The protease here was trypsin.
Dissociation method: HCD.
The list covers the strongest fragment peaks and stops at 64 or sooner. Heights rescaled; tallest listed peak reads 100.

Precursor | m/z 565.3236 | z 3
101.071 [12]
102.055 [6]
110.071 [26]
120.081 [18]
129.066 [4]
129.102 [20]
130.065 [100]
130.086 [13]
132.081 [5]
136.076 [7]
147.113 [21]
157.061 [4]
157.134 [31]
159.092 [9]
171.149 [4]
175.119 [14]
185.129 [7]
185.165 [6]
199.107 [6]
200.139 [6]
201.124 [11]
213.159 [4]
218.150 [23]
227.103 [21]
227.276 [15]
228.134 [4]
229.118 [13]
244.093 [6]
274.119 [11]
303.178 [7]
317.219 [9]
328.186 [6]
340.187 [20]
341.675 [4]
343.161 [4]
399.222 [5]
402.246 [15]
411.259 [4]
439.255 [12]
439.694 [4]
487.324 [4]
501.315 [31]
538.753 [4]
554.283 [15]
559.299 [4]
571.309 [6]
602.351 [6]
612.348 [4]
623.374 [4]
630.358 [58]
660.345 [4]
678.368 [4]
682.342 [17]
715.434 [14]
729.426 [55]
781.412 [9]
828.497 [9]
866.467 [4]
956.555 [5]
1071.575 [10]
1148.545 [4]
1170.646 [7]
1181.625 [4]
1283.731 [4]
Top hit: ALPELVDQVVEVVQR (confidence 0.99)
Mods: none
Elemental formula: C75H128N20O24
Mass error: +4.7 ppm
Bonds covered: 12 of 14
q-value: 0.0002
Specificity: one end was not made by the enzyme
Ion assignments:
101.071 [12] [imm. Q]
102.055 [6] [imm. E]
110.071 [26] [unassigned]
120.081 [18] [unassigned]
129.066 [4] [unassigned]
129.102 [20] [unassigned]
130.065 [100] [unassigned]
130.086 [13] [unassigned]
132.081 [5] [unassigned]
136.076 [7] [unassigned]
147.113 [21] [unassigned]
157.061 [4] [unassigned]
157.134 [31] [a2+]
159.092 [9] [unassigned]
171.149 [4] [unassigned]
175.119 [14] [y1+]
185.129 [7] [b2+]
185.165 [6] [unassigned]
199.107 [6] [unassigned]
200.139 [6] [unassigned]
201.124 [11] [unassigned]
213.159 [4] [unassigned]
218.150 [23] [unassigned]
227.103 [21] [unassigned]
227.276 [15] [unassigned]
228.134 [4] [unassigned]
229.118 [13] [unassigned]
244.093 [6] [unassigned]
274.119 [11] [unassigned]
303.178 [7] [y2+]
317.219 [9] [unassigned]
328.186 [6] [internal-LVD]
340.187 [20] [internal-LPE]
341.675 [4] [unassigned]
343.161 [4] [internal-VDQ]
399.222 [5] [unassigned]
402.246 [15] [y3+]
411.259 [4] [unassigned]
439.255 [12] [internal-PELV]
439.694 [4] [unassigned]
487.324 [4] [unassigned]
501.315 [31] [y4+]
538.753 [4] [unassigned]
554.283 [15] [internal-PELVD]
559.299 [4] [unassigned]
571.309 [6] [unassigned]
602.351 [6] [unassigned]
612.348 [4] [y5-H2O+]
623.374 [4] [b6+]
630.358 [58] [y5+]
660.345 [4] [unassigned]
678.368 [4] [unassigned]
682.342 [17] [internal-PELVDQ]
715.434 [14] [unassigned]
729.426 [55] [y6+]
781.412 [9] [unassigned]
828.497 [9] [y7+]
866.467 [4] [b8+]
956.555 [5] [y8+]
1071.575 [10] [y9+]
1148.545 [4] [unassigned]
1170.646 [7] [y10+]
1181.625 [4] [unassigned]
1283.731 [4] [y11+]